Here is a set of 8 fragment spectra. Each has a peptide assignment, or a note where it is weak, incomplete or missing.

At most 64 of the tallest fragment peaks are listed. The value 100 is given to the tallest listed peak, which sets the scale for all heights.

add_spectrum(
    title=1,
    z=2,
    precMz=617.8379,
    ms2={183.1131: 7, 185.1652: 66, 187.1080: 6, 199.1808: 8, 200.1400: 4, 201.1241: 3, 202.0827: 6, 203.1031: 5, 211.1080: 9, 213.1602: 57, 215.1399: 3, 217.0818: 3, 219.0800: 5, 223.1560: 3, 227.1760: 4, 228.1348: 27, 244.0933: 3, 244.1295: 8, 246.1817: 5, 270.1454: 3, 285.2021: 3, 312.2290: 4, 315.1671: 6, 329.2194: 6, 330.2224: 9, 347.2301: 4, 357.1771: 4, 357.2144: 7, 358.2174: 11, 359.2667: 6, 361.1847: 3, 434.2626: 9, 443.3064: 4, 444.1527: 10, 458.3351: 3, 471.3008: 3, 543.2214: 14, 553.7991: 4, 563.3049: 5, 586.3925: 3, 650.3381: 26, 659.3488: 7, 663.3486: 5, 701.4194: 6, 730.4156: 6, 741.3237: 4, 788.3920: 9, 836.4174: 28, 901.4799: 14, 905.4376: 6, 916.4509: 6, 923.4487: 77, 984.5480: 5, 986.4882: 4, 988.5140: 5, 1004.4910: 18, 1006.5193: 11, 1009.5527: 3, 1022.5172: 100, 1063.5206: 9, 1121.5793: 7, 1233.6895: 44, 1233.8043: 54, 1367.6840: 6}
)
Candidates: {"LVVSWSESTVK": "high"}
Protein match: U3 small nucleolar RNA-associated protein 4 (UTP4, Q06679)
Protein's organism: Saccharomyces cerevisiae
Order not shown by the fragments: V10-K11
Peak identities: 1022.5172: y9, 923.4487: y8, 185.1652: a2, 213.1602: b2, 836.4174: y7, 650.3381: y6, 434.2626: y4, 183.1131: internal TV-H2O, 1121.5793: y10, 905.4376: y8-H2O, 329.2194: y3-H2O, 187.1080: internal VS, 563.3049: y5, 246.1817: y2, 312.2290: b3, 347.2301: y3, 217.0818: internal SE, 201.1241: internal TV

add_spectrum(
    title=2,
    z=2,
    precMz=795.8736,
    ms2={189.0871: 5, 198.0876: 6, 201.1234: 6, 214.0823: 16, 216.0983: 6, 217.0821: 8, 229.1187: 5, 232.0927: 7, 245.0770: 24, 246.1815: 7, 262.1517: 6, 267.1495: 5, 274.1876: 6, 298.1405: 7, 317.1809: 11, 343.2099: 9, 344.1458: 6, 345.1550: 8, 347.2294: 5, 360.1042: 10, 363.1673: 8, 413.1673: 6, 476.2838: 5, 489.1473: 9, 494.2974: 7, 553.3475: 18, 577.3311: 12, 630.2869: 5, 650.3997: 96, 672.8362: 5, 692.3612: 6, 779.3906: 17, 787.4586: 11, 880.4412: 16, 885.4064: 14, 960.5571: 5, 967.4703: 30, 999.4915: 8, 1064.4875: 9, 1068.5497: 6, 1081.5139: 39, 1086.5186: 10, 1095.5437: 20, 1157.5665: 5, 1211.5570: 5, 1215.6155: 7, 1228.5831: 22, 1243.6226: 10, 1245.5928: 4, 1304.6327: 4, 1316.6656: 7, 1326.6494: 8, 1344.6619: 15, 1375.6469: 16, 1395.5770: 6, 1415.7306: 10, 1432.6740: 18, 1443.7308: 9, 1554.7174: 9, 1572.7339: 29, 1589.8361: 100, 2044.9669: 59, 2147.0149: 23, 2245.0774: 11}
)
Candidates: {"QSFFNSTSDTTLSR": "high"}
Protein match: Protein PAM1 (PAM1, P37304)
Protein's organism: Saccharomyces cerevisiae
Order not shown by the fragments: Q1-S2, T11-L12, S13-R14
Peak identities: 1081.5139: y10, 967.4703: y9, 1228.5831: y11, 779.3906: y7, 880.4412: y8, 1375.6469: y12, 577.3311: y5, 1064.4875: y10-NH3, 345.1550: b3-H2O, 363.1673: b3, 262.1517: y2, 198.0876: b2-H2O, 216.0983: b2, 692.3612: y6, 476.2838: y4, 1211.5570: y11-NH3

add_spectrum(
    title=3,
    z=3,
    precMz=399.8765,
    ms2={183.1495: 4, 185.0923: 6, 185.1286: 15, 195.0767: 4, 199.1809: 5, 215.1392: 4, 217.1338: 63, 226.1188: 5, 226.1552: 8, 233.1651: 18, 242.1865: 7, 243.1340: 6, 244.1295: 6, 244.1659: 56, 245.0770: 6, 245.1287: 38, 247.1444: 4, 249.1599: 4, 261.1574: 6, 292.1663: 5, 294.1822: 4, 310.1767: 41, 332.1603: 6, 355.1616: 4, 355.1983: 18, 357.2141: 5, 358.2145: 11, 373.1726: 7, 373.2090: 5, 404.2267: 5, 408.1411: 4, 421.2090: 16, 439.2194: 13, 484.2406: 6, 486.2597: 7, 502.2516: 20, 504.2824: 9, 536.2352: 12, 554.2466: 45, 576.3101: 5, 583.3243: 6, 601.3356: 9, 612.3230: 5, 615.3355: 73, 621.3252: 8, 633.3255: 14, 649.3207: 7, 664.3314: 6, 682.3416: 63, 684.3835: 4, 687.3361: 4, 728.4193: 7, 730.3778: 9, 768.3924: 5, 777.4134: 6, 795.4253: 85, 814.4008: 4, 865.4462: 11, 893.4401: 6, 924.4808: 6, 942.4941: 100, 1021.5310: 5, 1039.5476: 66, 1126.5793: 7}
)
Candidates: {"ASPFLKDEYK": "high"}
Protein match: Elongation factor 1-gamma 1 (CAM1, P29547)
Protein's organism: Saccharomyces cerevisiae
Order not shown by the fragments: Y9-K10
Peak identities: 942.4941: y7, 795.4253: y6, 1039.5476: y8, 217.1338: internal PF-CO, 682.3416: y5, 554.2466: y4, 310.1767: y2, 245.1287: internal PF, 421.2090: y3-H2O, 439.2194: y3, 536.2352: y4-H2O, 358.2145: internal PFL, 504.2824: internal FLKD, 730.3778: internal PFLKDE, 601.3356: internal PFLKD, 242.1865: internal LK, 373.1726: internal KDE, 1126.5793: y9, 486.2597: internal LKDE, 332.1603: internal SPF, 244.1295: internal KD, 664.3314: y5-H2O, 777.4134: y6-H2O, 924.4808: y7-H2O, 185.0923: internal SP, 245.0770: internal DE, 357.2141: internal LKD, 1021.5310: y8-H2O, 292.1663: y2-H2O, 355.1616: internal KDE-H2O, 408.1411: internal DEY

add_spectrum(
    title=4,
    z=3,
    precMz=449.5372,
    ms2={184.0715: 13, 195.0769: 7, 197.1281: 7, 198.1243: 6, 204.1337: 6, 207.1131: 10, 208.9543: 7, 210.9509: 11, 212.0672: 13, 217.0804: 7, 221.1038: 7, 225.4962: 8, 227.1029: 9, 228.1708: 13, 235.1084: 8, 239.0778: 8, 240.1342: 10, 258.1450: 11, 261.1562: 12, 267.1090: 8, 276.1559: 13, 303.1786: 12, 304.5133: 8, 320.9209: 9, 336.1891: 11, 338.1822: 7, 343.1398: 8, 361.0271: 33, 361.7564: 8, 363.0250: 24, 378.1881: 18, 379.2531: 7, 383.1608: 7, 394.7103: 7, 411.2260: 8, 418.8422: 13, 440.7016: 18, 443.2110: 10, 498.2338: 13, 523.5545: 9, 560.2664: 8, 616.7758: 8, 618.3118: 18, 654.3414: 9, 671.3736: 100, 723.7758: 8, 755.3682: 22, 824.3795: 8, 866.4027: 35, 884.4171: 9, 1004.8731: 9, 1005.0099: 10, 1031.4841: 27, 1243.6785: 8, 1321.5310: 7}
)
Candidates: {"NNSFEHDNLEK": "high"}
Protein match: Ribosome quality control complex subunit 2 (RQC2, Q12532)
Protein's organism: Saccharomyces cerevisiae
Order not shown by the fragments: N2-S3, D7-L9, E10-K11
Peak identities: 866.4027: y7-H2O, 1031.4841: y8, 755.3682: y6, 618.3118: y5, 378.1881: y6++, 212.0672: b2-NH3, 276.1559: y2, 258.1450: y2-H2O, 884.4171: y7, 616.7758: y10++

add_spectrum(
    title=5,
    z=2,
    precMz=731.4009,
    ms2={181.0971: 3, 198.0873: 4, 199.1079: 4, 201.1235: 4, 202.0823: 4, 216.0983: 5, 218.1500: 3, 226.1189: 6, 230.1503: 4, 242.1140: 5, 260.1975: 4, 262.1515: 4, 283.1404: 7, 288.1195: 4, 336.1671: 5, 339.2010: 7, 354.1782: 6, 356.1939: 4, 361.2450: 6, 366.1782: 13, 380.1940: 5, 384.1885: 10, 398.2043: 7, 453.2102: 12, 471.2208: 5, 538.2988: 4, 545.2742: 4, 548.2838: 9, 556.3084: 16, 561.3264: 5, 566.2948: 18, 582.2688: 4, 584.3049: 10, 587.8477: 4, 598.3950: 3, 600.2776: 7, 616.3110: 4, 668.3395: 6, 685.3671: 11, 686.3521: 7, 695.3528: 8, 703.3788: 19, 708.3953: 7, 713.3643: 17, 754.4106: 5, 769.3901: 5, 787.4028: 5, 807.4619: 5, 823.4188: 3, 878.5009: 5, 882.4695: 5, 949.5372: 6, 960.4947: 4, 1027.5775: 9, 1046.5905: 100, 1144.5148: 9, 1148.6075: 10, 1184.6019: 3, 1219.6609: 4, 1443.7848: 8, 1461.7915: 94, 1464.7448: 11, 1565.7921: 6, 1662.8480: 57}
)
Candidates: {"KATPQFVAEETIK": "low"}
Peak identities: 1461.7915: parent, 361.2450: y3, 754.4106: b7-H2O, 260.1975: y2, 1184.6019: b11-H2O

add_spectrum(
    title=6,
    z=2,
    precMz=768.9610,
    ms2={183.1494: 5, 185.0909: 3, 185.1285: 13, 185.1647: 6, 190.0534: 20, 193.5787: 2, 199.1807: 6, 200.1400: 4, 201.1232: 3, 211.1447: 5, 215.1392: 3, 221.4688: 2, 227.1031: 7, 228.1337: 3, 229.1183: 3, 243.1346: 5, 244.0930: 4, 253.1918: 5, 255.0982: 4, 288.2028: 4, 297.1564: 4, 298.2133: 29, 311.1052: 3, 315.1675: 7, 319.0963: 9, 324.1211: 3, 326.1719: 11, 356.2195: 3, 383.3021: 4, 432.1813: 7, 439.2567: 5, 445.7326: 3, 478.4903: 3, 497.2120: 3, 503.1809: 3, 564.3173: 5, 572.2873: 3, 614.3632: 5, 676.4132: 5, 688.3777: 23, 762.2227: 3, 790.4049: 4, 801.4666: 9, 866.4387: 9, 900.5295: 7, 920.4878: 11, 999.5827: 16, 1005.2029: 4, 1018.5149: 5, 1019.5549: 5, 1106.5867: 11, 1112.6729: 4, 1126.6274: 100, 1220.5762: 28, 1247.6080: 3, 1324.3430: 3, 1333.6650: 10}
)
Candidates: {"LALLPEVIPTPAFR": "fairly high"}
Protein match: Ubiquitin carboxyl-terminal hydrolase 7 (UBP7, P40453)
Protein's organism: Saccharomyces cerevisiae
Order not shown by the fragments: L1-A2, P5-E6, P9-R14
Peak identities: 1126.6274: y10, 298.2133: b3, 688.3777: y6, 185.1285: b2, 326.1719: internal PEV, 801.4666: y7, 900.5295: y8, 439.2567: internal LPEV

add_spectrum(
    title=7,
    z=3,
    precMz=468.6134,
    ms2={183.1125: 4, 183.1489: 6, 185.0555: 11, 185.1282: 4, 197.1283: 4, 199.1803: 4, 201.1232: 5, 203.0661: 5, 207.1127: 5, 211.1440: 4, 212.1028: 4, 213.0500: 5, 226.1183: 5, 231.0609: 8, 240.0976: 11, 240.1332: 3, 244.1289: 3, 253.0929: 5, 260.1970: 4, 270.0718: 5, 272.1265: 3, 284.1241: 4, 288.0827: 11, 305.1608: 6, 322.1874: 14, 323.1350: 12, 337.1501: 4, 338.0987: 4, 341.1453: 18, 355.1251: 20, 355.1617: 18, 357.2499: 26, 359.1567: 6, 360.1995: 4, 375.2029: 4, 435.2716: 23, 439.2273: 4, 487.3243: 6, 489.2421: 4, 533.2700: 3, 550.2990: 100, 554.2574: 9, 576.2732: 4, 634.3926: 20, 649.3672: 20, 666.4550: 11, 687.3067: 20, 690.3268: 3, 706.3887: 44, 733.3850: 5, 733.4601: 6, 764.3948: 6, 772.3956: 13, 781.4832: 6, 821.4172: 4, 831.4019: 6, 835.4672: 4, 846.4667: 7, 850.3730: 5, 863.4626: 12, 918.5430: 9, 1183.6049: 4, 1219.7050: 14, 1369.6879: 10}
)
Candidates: {"AITSLHDPLVPIK": "fairly high"}
Protein match: RNA polymerase II assembly factor RTP1 (RTP1, Q12751)
Protein's organism: Saccharomyces cerevisiae
Order not shown by the fragments: A1-I2, T3-L5, P8-V10, I12-K13
Peak identities: 357.2499: y3, 1219.7050: y11, 666.4550: y6, 918.5430: y8, 781.4832: y7, 185.1282: b2, 260.1970: y2

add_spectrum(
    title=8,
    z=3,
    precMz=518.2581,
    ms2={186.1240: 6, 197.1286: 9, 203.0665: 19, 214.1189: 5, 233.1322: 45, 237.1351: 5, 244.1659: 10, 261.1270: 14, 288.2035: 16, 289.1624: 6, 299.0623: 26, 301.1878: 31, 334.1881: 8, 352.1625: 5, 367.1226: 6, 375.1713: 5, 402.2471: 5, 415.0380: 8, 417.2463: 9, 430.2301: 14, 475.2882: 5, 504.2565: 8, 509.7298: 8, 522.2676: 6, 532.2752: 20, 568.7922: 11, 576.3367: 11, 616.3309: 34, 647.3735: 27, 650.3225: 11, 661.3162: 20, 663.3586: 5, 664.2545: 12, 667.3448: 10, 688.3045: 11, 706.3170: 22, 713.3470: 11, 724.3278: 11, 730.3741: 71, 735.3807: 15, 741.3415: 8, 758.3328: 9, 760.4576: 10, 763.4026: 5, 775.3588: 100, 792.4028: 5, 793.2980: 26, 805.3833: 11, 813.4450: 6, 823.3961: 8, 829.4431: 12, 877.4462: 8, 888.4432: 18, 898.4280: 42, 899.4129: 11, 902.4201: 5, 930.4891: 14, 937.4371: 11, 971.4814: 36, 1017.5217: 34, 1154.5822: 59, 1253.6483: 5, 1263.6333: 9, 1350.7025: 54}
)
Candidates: {"DSPVHSTVNVSEGPK": "high"}
Protein match: 5'-3' exoribonuclease 2 (RAT1, Q02792)
Protein's organism: Saccharomyces cerevisiae
Order not shown by the fragments: D1-S2, V10-S11, P14-K15
Peak identities: 730.3741: y7, 1154.5822: y11, 1350.7025: y13, 1017.5217: y10, 616.3309: y6, 301.1878: y3, 706.3170: b7-H2O, 203.0665: b2, 930.4891: y9, 430.2301: y4, 829.4431: y8, 724.3278: b7, 713.3470: y7-NH3, 805.3833: b8-H2O, 568.7922: y11-H2O++, 937.4371: b9, 667.3448: y13-NH3++, 244.1659: y2, 197.1286: internal PV, 823.3961: b8, 334.1881: internal PVH, 522.2676: internal PVHST, 186.1240: internal VN-CO, 214.1189: internal VN, 237.1351: internal VH, 1253.6483: y12

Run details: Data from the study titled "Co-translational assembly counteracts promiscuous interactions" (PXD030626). The analysed material came from Saccharomyces cerevisiae. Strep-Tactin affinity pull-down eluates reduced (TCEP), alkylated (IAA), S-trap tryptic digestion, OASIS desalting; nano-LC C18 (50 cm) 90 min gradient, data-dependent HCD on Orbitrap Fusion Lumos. Digestion enzyme: trypsin. The spectra were recorded on Orbitrap Fusion Lumos. Note that fragments of known charge are reported as if singly charged.